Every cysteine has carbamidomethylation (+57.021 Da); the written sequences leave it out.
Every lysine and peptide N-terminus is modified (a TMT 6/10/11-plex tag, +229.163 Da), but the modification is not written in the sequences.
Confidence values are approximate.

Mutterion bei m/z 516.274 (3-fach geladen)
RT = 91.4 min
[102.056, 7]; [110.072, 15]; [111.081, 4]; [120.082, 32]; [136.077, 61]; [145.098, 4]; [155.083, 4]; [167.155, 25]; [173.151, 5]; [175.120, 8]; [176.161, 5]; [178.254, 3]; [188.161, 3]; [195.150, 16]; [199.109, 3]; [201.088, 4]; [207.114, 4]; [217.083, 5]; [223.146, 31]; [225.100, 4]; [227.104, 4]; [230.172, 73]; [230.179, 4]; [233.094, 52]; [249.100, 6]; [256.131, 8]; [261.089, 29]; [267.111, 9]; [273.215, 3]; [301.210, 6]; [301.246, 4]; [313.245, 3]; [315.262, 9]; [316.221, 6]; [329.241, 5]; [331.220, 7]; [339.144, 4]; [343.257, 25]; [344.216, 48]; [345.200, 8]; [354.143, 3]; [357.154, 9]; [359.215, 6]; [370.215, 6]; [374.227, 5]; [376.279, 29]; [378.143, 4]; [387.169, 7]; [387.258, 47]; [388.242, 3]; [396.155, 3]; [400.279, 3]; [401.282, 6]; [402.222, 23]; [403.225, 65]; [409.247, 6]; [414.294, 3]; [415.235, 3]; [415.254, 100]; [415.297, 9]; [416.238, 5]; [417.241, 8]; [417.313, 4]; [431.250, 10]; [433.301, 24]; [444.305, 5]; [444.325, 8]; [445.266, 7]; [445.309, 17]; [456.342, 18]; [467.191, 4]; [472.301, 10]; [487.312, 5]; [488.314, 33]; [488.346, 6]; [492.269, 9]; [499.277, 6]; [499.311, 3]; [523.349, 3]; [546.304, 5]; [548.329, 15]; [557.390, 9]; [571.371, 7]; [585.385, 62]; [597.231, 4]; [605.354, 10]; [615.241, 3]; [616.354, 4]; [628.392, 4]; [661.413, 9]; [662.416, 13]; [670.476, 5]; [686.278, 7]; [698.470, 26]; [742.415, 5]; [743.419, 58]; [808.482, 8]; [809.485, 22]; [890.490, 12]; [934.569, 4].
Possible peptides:
* IIELYAEEHSN 99%
Molecular formula: C66[13C]4H108N15[15N]O23 | Matched intensity: 25% | Backbone bonds with an ion: 7 of 10 | From protein: Peptidase T (pepT, B8G1J0) | Location: 400-410 | Protein's organism: Desulfitobacterium hafniense | Neutral mass: 1545.800 Da | Stretches of unproven order: H9-N11
Interpreted peaks: {"y3": 357.15, "y5": 615.24, "y6": 686.28, "b1": 343.26, "b2": 456.34, "b3": 585.39, "b4": 698.47, "y3-H2O": 339.14, "y5-H2O": 597.23, "a1": 315.26, "a3": 557.39, "a4": 670.48, "imm. E": 102.06, "imm. H": 110.07, "imm. Y": 136.08, "cleaved tag": 230.17}

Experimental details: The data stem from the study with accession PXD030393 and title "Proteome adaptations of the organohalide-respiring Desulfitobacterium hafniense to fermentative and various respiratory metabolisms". The sample material stems from Desulfitobacterium hafniense DCB-2. Proteolysis was carried out with trypsin. These are HCD spectra acquired on Orbitrap Fusion Lumos.